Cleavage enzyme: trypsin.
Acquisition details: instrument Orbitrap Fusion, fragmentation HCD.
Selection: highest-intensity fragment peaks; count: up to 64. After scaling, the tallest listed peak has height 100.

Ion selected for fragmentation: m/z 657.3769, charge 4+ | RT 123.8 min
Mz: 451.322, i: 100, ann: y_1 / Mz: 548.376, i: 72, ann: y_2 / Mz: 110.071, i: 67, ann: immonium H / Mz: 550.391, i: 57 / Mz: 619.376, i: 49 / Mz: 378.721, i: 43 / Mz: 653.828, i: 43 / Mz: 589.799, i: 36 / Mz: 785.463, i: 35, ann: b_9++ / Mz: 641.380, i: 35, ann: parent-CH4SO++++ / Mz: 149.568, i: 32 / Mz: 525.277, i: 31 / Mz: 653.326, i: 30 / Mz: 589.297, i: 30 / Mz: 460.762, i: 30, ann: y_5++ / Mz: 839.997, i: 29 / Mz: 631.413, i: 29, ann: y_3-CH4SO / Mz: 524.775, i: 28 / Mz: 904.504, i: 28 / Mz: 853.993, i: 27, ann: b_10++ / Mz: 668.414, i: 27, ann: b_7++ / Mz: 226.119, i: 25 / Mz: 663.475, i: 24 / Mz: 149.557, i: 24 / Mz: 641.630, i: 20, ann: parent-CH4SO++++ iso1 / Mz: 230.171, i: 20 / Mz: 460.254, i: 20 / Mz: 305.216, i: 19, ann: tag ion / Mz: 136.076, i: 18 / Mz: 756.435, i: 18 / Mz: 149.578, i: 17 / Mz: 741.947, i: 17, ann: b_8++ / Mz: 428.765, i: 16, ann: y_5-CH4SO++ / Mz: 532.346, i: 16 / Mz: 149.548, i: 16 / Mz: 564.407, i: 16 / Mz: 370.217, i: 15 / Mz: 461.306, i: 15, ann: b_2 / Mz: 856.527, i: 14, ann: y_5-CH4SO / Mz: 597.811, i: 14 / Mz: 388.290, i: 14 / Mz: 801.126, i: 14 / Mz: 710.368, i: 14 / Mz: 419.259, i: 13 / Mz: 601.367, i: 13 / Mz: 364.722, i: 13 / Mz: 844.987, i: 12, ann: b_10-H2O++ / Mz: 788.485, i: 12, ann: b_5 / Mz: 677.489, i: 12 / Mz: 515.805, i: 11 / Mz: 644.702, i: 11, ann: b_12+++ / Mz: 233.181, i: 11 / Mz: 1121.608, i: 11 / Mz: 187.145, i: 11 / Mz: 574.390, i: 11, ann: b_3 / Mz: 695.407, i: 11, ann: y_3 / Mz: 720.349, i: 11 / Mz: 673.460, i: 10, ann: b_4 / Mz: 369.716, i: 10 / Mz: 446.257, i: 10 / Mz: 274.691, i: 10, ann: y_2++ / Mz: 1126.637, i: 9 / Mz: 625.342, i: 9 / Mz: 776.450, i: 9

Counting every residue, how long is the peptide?
15 residues long.

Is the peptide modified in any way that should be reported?
Yes, the peptide has a TMTpro tag on the N-terminus, a TMTpro tag on K6, oxidation on M13 and a TMTpro tag on K15.

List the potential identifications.
[TMTpro]-GVIVDK[TMTpro]DFSHPQM[Oxidation]PK[TMTpro] - confident

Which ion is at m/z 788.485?
The peak at m/z 788.485 is assigned to b_5, which represents the first 5 residues (GVIVD), charge 1+.

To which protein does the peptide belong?
T-complex protein 1 subunit epsilon (Cct5, P80316), residues 227 to 241.

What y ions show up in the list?
y1, y2, y3 and y5.